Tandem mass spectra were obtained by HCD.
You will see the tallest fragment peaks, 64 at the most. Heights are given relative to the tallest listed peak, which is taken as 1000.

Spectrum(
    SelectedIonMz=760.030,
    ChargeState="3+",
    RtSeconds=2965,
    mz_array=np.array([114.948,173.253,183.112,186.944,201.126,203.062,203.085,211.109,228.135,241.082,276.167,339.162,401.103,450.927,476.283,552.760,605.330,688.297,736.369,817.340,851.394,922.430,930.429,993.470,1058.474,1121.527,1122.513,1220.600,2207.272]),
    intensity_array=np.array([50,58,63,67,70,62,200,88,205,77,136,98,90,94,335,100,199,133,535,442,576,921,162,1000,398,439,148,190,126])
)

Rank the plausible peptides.
MAVQEEELQVQAADMESLTR - almost certain, 99%

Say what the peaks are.
183.112 is internal SL-18, 201.126 is internal SL, 203.085 is b2, 228.135 is internal VQ, 276.167 is y2, 476.283 is y4, 552.760 is y10-17^2, 605.330 is y5, 688.297 is b6, 736.369 is y6, 817.340 is b7, 851.394 is y7, 922.430 is y8, 930.429 is b8, 993.470 is y9, 1058.474 is b9, 1121.527 is y10, 1220.600 is y11

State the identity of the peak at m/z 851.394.
m/z 851.394 represents y7, namely the last 7 residues (DMESLTR), charge 1+.